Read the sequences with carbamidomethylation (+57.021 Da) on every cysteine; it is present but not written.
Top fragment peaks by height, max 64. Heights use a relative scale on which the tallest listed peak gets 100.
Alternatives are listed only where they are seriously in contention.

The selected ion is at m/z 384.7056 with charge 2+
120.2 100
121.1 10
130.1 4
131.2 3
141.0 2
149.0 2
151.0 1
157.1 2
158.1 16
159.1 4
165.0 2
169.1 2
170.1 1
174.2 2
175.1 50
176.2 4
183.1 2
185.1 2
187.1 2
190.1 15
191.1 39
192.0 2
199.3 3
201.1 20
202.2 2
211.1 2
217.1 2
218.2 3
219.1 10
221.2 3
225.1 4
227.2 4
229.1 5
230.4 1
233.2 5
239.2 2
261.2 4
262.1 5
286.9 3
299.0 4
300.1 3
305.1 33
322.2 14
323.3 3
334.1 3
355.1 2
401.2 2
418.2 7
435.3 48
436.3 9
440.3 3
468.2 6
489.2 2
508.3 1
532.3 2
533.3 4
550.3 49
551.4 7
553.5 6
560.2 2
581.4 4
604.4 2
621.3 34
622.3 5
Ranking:
#1 FAAAFNK 95%
Mods: none
Molecular formula: C37H53N9O9
Theoretical neutral mass: 767.3966 Da
Mass error: +0.0 ppm
Bond coverage: 3 of 6
Residues the ladder does not order: A3-F5, N6-K7
Assignments: 130.1 is y1-NH3, 191.1 is a2, 201.1 is b2-H2O, 219.1 is b2, 261.2 is y2, 262.1 is a3, 533.3 is y5-NH3, 550.3 is y5, 551.4 is y5 isotope, 621.3 is y6

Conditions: Biological source: Mycolicibacterium smegmatis. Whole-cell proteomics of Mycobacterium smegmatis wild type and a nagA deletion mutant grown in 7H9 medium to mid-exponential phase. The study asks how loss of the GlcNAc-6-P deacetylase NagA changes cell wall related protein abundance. The peptides result from digestion with trypsin. Instrument for these spectra: Orbitrap Fusion. Fragment tolerance: 0.5 m/z.